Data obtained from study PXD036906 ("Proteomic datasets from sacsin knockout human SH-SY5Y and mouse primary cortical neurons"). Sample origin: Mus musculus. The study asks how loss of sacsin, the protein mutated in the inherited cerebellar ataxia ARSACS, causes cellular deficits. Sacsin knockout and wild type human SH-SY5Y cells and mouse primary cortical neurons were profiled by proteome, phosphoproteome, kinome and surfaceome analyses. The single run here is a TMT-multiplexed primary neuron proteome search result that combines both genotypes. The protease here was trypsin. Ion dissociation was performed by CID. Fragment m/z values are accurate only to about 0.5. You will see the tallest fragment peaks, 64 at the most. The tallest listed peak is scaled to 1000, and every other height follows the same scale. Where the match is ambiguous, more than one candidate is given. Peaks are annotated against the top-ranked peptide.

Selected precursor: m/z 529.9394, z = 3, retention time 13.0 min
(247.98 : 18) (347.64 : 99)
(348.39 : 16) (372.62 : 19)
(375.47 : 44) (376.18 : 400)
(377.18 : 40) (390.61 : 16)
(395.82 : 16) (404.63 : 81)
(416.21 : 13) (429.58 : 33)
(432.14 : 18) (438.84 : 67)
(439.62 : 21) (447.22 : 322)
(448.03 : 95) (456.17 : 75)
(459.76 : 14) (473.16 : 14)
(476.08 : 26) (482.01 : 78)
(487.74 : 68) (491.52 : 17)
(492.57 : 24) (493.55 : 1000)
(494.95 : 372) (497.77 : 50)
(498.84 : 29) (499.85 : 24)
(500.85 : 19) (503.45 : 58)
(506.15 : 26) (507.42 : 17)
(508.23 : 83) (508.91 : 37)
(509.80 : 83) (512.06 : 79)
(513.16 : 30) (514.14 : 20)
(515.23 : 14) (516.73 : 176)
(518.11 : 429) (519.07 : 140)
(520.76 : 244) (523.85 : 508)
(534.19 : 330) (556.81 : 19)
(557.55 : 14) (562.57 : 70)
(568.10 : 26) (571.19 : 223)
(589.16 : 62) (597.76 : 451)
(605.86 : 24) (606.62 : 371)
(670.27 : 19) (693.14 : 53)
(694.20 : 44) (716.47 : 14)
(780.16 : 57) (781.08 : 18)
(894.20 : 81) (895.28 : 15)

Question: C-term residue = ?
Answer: Residue: lysine (K).

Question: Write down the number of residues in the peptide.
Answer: Length: 11 residues.

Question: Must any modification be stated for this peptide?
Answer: Yes. Modification entry: a TMT 6/10/11-plex tag on the N-terminus, carbamidomethylation on C8 and a TMT 6/10/11-plex tag on K11.

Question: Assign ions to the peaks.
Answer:
  376.18 y1 +K(tmt)
  447.22 y2 +A
  534.19 y3 +S
  404.63 y5++ +NC(cam)
  693.14 b5
  780.16 b6 +S
  894.20 b7 +N
  571.19 b9++ +C(cam)S
  606.62 b10++ +A
  597.76 b10-H2O++
  347.64 y4++ or b5++
  523.85 precursor-H2O+++
  377.18 y1 M+1
  448.03 y2 M+1
  781.08 b6 M+1

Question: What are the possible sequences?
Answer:
* (tmt)-TTSSSSNC(cam)SAK(tmt) [99%]

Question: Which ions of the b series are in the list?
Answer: b5, b6, b7, b9 and b10.